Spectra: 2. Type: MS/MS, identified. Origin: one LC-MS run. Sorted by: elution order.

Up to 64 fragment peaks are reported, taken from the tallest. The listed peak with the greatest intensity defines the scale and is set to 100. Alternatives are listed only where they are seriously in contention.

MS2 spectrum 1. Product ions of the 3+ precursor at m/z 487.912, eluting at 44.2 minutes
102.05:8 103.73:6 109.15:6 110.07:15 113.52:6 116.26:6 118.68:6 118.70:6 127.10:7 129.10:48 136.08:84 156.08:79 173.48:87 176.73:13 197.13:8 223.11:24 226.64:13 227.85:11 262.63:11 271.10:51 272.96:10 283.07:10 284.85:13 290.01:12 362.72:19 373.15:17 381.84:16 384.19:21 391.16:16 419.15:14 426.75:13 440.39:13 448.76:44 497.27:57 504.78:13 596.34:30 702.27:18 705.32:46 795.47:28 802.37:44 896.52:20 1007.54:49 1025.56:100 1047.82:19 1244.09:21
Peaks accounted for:
m/z 156.08: y1 +H
m/z 271.10: y2 +D
m/z 384.19: y3 +L
m/z 497.27: y4 +L
m/z 596.34: y5 +V
m/z 362.72: y6++ +K
m/z 795.47: y7 +A
m/z 896.52: y8 +T
m/z 448.76: y8++
m/z 1025.56: y9 +E
m/z 1007.54: y9-H2O
m/z 504.78: y9-NH3++
m/z 419.15: b4-H2O
m/z 102.05: a1
m/z 110.07: immonium H
m/z 136.08: immonium Y
Best match: EGSYETAKVLLDH - 99%
Mods: none
Calculated monoisotopic mass: 1460.7147 Da
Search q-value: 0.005

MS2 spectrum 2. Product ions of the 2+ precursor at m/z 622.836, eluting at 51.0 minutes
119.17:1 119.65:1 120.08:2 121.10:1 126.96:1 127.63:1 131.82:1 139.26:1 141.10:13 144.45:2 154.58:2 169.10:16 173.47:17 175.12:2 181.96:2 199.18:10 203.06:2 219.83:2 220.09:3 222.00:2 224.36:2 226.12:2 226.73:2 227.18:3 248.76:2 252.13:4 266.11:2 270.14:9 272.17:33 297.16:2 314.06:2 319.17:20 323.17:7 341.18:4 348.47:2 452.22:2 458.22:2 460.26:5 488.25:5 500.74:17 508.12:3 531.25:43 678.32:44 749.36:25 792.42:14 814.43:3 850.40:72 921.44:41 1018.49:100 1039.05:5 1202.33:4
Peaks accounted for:
m/z 319.17: y3 +GRS
m/z 531.25: y5 +PD
m/z 678.32: y6 +F
m/z 749.36: y7 +A
m/z 850.40: y8 +T
m/z 921.44: y9 +A
m/z 1018.49: y10 +P
m/z 227.18: b2 +LL
m/z 452.22: y9-H2O++
m/z 500.74: y10-H2O++
m/z 199.18: a2
m/z 141.10: PA-CO internal
m/z 169.10: PA internal
m/z 252.13: PAT-H2O internal
m/z 270.14: PAT internal
m/z 341.18: PATA internal
m/z 488.25: PATAF internal
m/z 120.08: immonium F
Best match: LLPATAFPDGRS - 98%
Mods: none
Calculated monoisotopic mass: 1243.6561 Da
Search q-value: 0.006

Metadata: Sample: Homo sapiens. Cells lysed, HLA-DQ purified with anti-DQ antibody (SPV-L3), peptides eluted with acetic acid, RP-HPLC fractionated, concatenated fractions analysed by nanoLC on Orbitrap Fusion, data-dependent acquisition. The sample: material: B lymphoblastoid cells (EBV-transformed), HLA-DQ8 immunopurified peptides; extract: anti-HLA-DQ immunoaffinity, acid elution. Prep note: protease digestion skipped. Tandem mass spectra were obtained on Orbitrap Fusion.